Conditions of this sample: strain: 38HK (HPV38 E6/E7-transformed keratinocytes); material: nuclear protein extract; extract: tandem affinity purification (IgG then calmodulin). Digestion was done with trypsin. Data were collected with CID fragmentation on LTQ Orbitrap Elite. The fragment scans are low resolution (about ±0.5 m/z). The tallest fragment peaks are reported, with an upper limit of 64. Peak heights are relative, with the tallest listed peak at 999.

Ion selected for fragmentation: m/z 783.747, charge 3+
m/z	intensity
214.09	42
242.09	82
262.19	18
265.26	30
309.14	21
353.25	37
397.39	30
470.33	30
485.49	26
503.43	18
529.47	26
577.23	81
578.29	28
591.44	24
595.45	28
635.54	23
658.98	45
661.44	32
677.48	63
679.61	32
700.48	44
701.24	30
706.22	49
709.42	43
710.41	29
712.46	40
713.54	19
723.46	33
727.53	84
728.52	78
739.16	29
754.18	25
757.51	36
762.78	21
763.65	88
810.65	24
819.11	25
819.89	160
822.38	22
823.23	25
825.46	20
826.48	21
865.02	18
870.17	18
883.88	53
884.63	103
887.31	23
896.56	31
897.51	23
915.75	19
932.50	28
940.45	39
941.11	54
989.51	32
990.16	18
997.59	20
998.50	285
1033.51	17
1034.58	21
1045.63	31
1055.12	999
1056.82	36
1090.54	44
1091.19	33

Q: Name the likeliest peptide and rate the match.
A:
- [+57.0215]-LALDLEIATYRTLLEGEESR [90%]

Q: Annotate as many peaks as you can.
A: a(2) at 214.09, b(2) at 242.09, y(2) at 262.19, b(4) at 470.33, y(5) at 577.23, y(5) 13C at 578.29, y(10)++ at 595.45, b(11)++ at 658.98, y(6) at 706.22, b(12)++ at 709.42, b(6) at 712.46, b(6) 13C at 713.54, y(12)++ at 727.53, y(14)++ at 819.89, b(7) at 825.46, y(15)++ at 883.88, b(8) at 896.56, b(8) 13C at 897.51, y(8) at 932.50, y(16)++ at 940.45, b(9) at 997.59, y(17)++ at 998.50, y(9) at 1033.51

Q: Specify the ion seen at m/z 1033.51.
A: Identity of m/z 1033.51: y(9) - the last 9 residues (TLLEGEESR), charge 1+.